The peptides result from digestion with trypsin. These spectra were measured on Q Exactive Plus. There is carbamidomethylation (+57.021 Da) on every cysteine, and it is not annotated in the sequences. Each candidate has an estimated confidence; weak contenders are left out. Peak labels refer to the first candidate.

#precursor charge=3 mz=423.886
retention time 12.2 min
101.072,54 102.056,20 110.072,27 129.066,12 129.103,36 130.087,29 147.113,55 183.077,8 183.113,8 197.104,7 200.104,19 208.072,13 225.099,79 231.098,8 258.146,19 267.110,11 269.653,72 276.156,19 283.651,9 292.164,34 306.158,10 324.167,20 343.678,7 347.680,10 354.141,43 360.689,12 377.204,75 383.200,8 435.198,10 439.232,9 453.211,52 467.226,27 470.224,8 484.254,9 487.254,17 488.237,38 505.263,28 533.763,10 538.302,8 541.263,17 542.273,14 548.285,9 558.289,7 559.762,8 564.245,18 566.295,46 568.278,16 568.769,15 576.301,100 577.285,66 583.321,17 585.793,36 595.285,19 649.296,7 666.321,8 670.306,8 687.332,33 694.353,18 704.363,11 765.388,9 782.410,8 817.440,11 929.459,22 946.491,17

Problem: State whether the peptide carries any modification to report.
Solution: None to report.

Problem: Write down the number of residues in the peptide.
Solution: 11 residues long.

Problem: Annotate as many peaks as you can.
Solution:
* 147.11 = y(1)
* 276.16 = y(2)
* 377.20 = y(3)
* 505.26 = y(4)
* 576.30 = y(5)
* 704.36 = y(6)
* 817.44 = y(7)
* 946.49 = y(8)
* 542.27 = y(9)(2+)
* 585.79 = y(10)(2+)
* 324.17 = b(3)
* 453.21 = b(4)
* 566.30 = b(5)
* 283.65 = b(5)(2+)
* 694.35 = b(6)
* 347.68 = b(6)(2+)
* 765.39 = b(7)
* 383.20 = b(7)(2+)
* 129.10 = y(1)-H2O
* 130.09 = y(1)-NH3
* 258.15 = y(2)-H2O
* 487.25 = y(4)-H2O
* 488.24 = y(4)-NH3
* 558.29 = y(5)-H2O
* 687.33 = y(6)-NH3
* 343.68 = y(6)-H2O(2+)
* 929.46 = y(8)-NH3
* 533.76 = y(9)-NH3(2+)
* 577.29 = y(10)-NH3(2+)
* 306.16 = b(3)-H2O
* 435.20 = b(4)-H2O
* 548.29 = b(5)-H2O
* 538.30 = a(5)
* 197.10 = internal SH-CO
* 200.10 = internal QA
* 225.10 = internal SH
* 231.10 = internal TE
* 267.11 = internal HE
* 354.14 = internal SHE
* 467.23 = internal SHEL
* 101.07 = imm(Q)
* 102.06 = imm(E)
* 110.07 = imm(H)

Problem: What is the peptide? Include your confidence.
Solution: VSHELQAQTEK
Probability: 0.99